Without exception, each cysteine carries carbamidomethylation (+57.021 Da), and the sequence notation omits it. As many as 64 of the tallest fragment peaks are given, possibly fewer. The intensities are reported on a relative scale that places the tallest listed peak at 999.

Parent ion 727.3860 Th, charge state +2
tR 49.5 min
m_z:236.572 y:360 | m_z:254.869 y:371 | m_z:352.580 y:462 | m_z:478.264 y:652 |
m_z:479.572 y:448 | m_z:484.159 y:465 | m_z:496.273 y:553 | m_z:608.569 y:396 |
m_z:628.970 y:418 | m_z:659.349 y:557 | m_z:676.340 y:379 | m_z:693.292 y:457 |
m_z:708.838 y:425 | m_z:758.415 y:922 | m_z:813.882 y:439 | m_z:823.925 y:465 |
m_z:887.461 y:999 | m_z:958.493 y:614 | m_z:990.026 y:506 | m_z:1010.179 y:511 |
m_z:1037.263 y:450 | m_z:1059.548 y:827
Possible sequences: {"[-17.0265]-QLGITAEVIQDAGR": "90%"}
Theoretical neutral mass: 1452.7573 Da
Precursor error: +0.1 ppm
Bonds covered: 5 of 13
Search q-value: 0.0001
Order taken from the database: Q1-I4, I9-R14
Labelled peaks: 659.35 -> y6, 758.42 -> y7, 887.46 -> y8, 958.49 -> y9, 1059.55 -> y10, 496.27 -> b5, 478.26 -> b5-H2O

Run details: Species of origin: Thermochaetoides thermophila. Sample details: material: purified mitochondrial complex I. Enzymatic digestion was performed using trypsin. These are HCD spectra acquired on Orbitrap Fusion Lumos.